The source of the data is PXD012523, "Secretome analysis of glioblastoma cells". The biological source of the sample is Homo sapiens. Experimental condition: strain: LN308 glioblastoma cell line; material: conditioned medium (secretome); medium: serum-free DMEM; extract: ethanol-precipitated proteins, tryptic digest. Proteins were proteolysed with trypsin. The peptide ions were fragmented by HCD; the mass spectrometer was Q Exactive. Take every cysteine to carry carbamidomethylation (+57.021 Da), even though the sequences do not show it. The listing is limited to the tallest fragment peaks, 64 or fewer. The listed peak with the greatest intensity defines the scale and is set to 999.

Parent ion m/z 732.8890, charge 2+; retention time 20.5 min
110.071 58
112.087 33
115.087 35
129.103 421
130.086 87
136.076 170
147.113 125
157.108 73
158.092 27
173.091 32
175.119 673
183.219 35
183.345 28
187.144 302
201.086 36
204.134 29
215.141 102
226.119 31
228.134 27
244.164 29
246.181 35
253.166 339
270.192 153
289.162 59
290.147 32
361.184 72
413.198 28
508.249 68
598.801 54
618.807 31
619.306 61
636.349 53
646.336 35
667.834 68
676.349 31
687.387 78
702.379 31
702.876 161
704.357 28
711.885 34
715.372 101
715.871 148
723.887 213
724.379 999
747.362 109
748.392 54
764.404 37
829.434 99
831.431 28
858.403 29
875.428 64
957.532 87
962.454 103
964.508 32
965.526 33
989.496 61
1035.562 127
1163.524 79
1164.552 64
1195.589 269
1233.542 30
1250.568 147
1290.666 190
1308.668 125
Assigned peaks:
724.379 precursor-NH3(2+)
175.119 y(1)
253.166 b(2)-NH3
1195.589 y(10)
723.887 precursor-H2O(2+)
1290.666 b(11)
270.192 b(2)
1035.562 y(9)
829.434 b(7)
957.532 b(8)
157.108 y(1)-H2O
361.184 y(3)
508.249 y(4)
667.834 y(11)-NH3(2+)
636.349 y(5)
764.404 y(6)
112.087 immonium R-NH3
964.508 y(8)
676.349 y(11)(2+)
413.198 b(3)-NH3
158.092 y(1)-NH3
Peptide: LRCASIQKFGER - 99%
PTMs: only the fixed ones; Chemical formula: C62H105N21O18S; Monoisotopic mass: 1463.7667 Da; Mass error: -2.2 ppm; Intensity explained: 52%; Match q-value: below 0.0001; Neutral mass: 1463.763 Da